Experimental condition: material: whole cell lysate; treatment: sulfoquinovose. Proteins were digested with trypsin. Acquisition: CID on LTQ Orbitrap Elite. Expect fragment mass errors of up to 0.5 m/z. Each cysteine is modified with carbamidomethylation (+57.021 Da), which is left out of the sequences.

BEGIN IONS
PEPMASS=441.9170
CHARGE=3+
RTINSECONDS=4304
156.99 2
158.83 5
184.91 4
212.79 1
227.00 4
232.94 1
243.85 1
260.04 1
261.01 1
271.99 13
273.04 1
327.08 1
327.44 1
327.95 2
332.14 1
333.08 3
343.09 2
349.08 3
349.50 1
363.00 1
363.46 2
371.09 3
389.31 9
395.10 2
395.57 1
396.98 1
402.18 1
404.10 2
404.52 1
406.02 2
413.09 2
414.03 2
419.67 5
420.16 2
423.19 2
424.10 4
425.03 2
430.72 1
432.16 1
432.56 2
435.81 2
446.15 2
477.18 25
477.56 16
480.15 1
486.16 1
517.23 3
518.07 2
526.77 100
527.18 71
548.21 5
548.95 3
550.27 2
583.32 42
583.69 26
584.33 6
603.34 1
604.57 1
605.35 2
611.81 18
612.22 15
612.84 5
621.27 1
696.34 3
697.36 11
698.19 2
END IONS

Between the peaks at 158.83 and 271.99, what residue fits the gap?
Between the peaks lies a gap of 113.16, matching leucine or isoleucine (L/I), for which the residue mass is 113.08.

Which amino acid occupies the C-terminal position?
It is arginine (R).

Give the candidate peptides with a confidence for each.
TGIVDLAHALSAR
Posterior probability: 99%
Runners-up: nothing close

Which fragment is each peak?
158.83 is b2, 271.99 is b3, 333.08 is y3, 343.09 is a4, 371.09 is b4, 389.31 is y11+++, 404.10 is b8++, 419.67 is y8++, 477.18 is y9++, 517.23 is y5, 526.77 is y10++, 583.32 is y11++, 611.81 is y12++

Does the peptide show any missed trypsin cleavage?
No.

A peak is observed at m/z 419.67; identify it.
m/z 419.67 corresponds to y8++, i.e. the last 8 residues (LAHALSAR), charge 2+.

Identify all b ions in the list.
b2, b3, b4 and b8.

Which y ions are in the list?
y3, y5, y8, y9, y10, y11 and y12.